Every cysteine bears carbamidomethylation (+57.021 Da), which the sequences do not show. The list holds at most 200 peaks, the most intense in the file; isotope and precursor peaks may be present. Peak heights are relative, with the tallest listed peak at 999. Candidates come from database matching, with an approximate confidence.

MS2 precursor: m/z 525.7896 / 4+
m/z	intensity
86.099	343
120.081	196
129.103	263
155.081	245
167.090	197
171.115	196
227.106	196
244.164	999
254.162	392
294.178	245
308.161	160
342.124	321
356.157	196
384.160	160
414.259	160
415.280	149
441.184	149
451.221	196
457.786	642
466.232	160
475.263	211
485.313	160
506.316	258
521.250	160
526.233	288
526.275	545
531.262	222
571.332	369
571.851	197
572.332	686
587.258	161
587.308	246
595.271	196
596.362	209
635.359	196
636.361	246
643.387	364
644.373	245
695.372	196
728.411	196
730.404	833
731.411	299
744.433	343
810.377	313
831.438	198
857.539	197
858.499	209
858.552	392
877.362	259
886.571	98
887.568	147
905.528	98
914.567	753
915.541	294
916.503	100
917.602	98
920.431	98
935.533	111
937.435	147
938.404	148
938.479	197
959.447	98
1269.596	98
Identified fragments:
244.16 → y2 +PK
485.31 → y5 +AGL
572.33 → y6 +S
643.39 → y7 +A
730.40 → y8 +S
857.54 → b8
914.57 → b9 +G
457.79 → b9++
506.32 → b10++ +P
635.36 → b12++ +EE
129.10 → y1-H2O
886.57 → a9
86.10 → immonium L/I
731.41 → y8 isotope
Candidate sequences:
1) KPRPPPALGPEETSASAGLPK - 90%
Elemental formula: C93H154N26O29; Precursor error: -3.9 ppm; Share of listed intensity explained: 37%; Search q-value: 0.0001; Source protein: Protein SET (SET, Q01105); Position in protein: 15-35; Organism: Homo sapiens

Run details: Sample source (organism): Homo sapiens. Experimental condition: strain: induced pluripotent stem cell line 606A1, passage 46; material: cell lysate. Enzyme used for proteolysis: trypsin. Which instrument? TripleTOF 5600.